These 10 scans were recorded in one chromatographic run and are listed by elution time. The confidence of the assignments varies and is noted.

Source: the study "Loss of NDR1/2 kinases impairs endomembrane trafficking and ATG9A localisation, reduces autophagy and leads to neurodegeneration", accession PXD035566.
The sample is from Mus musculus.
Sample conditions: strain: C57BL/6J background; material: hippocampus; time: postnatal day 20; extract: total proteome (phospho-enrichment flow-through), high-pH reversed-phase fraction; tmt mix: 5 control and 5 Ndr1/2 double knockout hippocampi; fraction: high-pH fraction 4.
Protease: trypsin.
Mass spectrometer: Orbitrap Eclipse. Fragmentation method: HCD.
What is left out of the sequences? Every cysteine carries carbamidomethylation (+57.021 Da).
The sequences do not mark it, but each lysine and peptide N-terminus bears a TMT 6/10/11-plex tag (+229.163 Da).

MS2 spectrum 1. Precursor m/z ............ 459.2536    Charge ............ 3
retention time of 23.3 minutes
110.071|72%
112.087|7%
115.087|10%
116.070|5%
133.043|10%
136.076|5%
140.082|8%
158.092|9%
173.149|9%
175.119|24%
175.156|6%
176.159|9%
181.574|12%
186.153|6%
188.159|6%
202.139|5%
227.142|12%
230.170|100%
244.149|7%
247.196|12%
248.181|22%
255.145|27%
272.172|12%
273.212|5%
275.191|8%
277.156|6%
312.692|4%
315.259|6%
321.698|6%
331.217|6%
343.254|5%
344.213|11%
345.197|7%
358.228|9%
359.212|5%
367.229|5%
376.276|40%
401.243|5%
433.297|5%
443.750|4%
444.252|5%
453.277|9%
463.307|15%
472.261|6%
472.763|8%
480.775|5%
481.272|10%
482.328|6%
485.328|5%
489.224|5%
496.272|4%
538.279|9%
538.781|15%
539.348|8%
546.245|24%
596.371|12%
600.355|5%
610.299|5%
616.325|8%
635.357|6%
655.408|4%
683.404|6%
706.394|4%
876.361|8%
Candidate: NHNGQGYK, 80%; something unlisted, 20%
Assigned peaks: 376.28 is y1, 344.21 is b1, 481.27 is b2, 453.28 is a2, 110.07 is H immonium, 136.08 is Y immonium, 230.17 is tag ion

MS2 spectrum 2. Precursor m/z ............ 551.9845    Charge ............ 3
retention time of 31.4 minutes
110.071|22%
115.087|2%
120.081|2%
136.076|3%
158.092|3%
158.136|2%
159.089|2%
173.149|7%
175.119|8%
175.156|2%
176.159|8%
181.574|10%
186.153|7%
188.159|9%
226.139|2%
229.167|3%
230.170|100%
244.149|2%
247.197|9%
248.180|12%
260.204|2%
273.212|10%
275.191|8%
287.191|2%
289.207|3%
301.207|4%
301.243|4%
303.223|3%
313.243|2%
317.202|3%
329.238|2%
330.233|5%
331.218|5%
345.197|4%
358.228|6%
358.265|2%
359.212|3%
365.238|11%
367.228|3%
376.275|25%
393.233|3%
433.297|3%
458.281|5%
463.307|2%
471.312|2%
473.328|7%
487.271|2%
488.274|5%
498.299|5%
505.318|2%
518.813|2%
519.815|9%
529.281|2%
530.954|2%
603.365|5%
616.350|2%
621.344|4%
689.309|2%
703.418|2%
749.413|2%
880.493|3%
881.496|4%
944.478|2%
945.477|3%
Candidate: unassigned

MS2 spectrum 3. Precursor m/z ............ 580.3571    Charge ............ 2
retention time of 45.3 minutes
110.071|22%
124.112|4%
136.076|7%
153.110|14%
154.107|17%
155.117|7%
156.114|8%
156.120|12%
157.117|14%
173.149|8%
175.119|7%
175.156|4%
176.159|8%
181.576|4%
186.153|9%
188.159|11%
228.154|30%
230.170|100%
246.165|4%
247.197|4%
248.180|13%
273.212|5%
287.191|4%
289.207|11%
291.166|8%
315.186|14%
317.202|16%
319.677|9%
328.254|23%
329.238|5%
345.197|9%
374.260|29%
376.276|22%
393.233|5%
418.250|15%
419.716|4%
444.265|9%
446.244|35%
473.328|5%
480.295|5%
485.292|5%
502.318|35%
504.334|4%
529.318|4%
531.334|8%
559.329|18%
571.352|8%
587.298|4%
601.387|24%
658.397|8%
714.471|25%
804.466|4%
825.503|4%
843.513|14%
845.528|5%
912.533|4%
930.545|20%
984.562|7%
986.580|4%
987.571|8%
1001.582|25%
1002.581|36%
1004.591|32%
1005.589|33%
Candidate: unassigned

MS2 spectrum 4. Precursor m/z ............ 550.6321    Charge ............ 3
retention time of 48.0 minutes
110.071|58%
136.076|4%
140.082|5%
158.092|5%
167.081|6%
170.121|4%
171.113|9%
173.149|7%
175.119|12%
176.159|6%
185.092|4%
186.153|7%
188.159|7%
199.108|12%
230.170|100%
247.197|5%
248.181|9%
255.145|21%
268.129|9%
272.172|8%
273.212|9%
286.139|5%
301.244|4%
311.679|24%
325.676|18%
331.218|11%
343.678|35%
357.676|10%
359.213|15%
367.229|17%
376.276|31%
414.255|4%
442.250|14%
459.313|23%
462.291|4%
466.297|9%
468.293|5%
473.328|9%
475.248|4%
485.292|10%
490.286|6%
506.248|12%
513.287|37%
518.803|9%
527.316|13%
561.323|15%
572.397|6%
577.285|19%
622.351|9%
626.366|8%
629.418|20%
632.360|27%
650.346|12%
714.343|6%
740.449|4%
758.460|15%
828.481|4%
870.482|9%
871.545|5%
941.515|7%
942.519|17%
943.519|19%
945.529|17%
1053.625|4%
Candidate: unknown

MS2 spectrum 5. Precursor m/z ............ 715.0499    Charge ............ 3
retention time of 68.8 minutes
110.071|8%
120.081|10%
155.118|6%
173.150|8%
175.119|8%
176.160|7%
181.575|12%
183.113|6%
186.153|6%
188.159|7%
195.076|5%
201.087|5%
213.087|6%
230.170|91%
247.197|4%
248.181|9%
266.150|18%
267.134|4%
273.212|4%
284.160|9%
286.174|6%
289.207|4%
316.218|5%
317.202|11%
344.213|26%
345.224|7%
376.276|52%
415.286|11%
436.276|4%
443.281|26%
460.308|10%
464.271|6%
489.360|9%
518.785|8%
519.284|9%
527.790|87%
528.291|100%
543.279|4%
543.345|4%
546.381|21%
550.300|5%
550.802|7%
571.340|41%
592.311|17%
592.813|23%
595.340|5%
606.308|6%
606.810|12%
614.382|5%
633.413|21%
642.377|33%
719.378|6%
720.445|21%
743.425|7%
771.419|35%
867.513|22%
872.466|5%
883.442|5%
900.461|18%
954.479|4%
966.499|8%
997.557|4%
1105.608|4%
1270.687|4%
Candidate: not identified

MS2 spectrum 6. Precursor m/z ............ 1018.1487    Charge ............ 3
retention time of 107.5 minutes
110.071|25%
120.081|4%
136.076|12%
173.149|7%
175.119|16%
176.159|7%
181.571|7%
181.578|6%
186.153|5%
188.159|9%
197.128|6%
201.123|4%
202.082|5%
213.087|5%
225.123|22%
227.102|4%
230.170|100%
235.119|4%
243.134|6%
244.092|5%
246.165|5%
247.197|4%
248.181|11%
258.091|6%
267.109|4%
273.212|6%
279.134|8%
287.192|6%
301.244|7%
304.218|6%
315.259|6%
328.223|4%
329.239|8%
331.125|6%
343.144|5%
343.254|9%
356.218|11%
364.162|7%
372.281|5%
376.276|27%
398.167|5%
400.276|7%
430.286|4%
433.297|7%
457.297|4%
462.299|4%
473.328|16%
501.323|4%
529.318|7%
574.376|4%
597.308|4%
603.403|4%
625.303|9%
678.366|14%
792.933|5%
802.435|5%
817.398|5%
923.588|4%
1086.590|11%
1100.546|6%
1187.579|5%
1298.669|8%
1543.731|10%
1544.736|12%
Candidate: not identified

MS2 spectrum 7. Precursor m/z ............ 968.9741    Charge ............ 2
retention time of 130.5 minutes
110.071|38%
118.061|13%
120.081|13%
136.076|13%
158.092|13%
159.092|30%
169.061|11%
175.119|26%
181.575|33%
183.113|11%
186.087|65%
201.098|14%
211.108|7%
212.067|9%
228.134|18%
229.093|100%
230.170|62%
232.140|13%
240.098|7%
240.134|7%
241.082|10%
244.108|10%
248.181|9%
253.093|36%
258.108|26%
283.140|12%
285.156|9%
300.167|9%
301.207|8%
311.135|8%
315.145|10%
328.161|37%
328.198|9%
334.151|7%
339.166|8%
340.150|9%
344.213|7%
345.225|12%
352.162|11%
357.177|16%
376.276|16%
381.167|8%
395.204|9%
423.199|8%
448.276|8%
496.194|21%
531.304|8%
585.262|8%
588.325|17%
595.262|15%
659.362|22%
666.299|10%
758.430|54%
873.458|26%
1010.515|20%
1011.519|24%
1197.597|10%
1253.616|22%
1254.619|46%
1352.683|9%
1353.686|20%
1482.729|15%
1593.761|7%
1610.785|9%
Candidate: unassigned

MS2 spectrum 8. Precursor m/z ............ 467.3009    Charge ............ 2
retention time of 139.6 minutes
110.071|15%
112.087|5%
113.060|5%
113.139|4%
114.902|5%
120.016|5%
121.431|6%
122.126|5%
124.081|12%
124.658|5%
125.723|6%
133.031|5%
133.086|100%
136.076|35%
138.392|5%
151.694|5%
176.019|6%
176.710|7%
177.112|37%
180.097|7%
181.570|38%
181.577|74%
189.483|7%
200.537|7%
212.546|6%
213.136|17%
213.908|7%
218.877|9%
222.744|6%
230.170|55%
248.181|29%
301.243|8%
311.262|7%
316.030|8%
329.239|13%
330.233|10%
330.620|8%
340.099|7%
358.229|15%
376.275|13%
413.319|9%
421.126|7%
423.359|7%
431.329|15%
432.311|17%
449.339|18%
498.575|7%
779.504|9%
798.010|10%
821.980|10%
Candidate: no reliable match

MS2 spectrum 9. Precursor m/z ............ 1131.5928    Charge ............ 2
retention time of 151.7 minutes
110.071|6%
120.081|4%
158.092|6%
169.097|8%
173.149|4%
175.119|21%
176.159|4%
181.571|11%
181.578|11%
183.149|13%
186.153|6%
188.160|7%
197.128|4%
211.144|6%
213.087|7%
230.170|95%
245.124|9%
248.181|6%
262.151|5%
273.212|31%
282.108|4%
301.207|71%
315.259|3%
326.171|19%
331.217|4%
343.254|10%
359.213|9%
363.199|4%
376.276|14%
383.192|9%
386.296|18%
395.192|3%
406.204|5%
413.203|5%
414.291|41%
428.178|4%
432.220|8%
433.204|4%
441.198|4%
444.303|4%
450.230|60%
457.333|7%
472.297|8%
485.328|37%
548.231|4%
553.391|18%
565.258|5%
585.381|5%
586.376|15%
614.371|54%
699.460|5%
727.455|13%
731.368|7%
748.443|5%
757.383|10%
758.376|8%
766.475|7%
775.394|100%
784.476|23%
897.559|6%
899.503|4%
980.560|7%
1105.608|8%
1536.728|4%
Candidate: unassigned

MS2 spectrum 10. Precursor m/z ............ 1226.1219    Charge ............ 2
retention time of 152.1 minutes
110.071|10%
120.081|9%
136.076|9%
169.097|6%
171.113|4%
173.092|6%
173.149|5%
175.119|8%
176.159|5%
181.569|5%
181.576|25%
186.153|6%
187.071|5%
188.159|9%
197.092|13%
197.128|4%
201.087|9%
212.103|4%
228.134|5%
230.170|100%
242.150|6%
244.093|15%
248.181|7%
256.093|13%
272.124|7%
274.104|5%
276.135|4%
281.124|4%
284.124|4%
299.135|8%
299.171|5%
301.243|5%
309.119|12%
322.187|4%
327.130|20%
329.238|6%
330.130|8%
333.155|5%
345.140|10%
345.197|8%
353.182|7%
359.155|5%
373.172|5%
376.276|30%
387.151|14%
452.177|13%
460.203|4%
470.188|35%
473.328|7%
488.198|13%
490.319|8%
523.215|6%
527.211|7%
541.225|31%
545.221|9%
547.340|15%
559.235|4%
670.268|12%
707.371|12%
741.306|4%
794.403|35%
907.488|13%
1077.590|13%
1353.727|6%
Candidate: no peptide assigned